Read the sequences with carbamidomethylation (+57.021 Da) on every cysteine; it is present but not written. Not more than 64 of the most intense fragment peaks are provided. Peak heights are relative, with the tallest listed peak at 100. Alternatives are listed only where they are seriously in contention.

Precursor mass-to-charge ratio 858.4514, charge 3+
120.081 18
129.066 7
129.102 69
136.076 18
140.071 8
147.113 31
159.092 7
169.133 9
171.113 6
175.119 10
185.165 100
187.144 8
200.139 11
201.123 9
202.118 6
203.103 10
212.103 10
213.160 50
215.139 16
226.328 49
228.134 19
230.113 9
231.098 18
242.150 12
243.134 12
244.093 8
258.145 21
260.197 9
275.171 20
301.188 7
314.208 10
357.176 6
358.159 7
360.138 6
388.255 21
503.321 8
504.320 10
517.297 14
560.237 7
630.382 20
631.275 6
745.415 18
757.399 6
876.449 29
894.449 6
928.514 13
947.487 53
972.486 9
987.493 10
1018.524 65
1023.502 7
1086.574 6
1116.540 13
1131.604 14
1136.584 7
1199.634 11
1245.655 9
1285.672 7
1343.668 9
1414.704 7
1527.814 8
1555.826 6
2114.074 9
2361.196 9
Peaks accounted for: 147.113 (y1 +K) | 275.171 (y2 +Q) | 388.255 (y3 +L) | 517.297 (y4 +E) | 630.382 (y5 +L) | 745.415 (y6 +D) | 876.449 (y7 +M) | 947.487 (y8 +A) | 1018.524 (y9 +A) | 1131.604 (y10 +L) | 1245.655 (y11 +N) | 2361.196 (y20) | 213.160 (b2 +VL) | 314.208 (b3 +T) | 1086.574 (b9) | 1555.826 (b13) | 972.486 (b17++) | 129.102 (y1-H2O) | 258.145 (y2-NH3) | 2114.074 (y18-NH3) | 185.165 (a2) | 187.144 (internal LT-CO) | 200.139 (internal NL-CO) | 203.103 (internal TE-CO) | 215.139 (internal LT) | 228.134 (internal NL) | 231.098 (internal TE) | 242.150 (internal LQ) | 243.134 (internal EL) | 244.093 (internal EN) | 357.176 (internal LEN) | 358.159 (internal DLE) | 360.138 (internal TEE)
Proposed sequence: VLTEEEKKELENLAAMDLELQK [99%]
Modified residues: none
Chemical formula: C111H189N27O40S
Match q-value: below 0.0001
Protein match: Secretogranin-1 (Chgb, O35314)
Organism: Rattus norvegicus

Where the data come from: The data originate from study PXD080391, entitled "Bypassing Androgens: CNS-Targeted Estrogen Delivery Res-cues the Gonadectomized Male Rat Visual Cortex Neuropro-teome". Material from Rattus norvegicus was analysed. The sample: strain: Brown Norway; material: visual cortex; treatment: orchiectomy. Peptides were produced with trypsin as the protease. The data come from Orbitrap Exploris 480.